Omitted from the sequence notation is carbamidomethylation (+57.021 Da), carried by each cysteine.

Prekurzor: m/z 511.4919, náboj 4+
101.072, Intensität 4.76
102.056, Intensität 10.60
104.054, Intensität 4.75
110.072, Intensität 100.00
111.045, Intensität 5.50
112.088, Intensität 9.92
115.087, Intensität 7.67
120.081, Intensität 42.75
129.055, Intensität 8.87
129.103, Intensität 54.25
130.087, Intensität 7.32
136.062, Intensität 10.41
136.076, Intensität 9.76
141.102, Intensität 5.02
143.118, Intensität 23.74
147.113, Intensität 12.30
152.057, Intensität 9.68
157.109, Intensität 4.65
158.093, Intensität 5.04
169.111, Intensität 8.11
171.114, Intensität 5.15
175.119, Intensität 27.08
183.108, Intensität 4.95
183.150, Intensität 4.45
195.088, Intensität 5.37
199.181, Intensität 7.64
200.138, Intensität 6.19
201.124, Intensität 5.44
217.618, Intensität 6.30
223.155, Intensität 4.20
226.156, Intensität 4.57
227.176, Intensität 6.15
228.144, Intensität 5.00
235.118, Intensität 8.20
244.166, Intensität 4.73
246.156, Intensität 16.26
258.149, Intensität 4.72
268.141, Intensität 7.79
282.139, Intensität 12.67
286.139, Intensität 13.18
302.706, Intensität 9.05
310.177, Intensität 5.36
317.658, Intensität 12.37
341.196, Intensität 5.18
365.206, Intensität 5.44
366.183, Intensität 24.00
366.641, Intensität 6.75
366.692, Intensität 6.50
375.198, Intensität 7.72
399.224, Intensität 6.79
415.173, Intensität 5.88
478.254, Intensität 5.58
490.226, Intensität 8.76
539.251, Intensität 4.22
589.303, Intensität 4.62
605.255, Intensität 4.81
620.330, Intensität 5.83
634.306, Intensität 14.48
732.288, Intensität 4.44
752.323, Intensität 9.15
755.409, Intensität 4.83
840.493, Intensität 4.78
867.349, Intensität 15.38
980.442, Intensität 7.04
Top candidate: GLTRPETIHGDFNS[Phospho]PHGK
Estimated confidence: 90%
Chemical formula: C85H132N27O30P | Mass error: +0.7 ppm | Intensity explained: 42% | Bond coverage: 6 of 17 | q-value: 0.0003 | From protein: ubiquitinyl hydrolase 1 (NCU04333, Q7S728) | Organism: Neurospora crassa | Precursor neutral mass: 2041.938 Da
What each peak is: y1 (147.113) | y3 (341.196) | y5 (605.255) | b2 (171.114) | b7 (755.409) | b11++ (589.303) | y1-H2O (129.103) | y1-NH3 (130.087) | y10-H3PO4++ (539.251) | a2 (143.118) | a3 (244.166) | imm E (102.056) | imm H (110.072) | imm R-NH3 (112.088) | imm F (120.081)

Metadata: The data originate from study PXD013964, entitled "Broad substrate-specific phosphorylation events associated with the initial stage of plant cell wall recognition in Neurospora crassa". The biological material was derived from Neurospora crassa. Sample conditions: strain: FGSC 2489; genotype: wild type; medium: Vogel's salts, pre-grown on 2% sucrose; treatment: D-xylose; dose: 2 mM; time: 2 minute; extract: IMAC phosphopeptide enrichment. Digestion protease: trypsin. The instrument in this experiment was Q Exactive.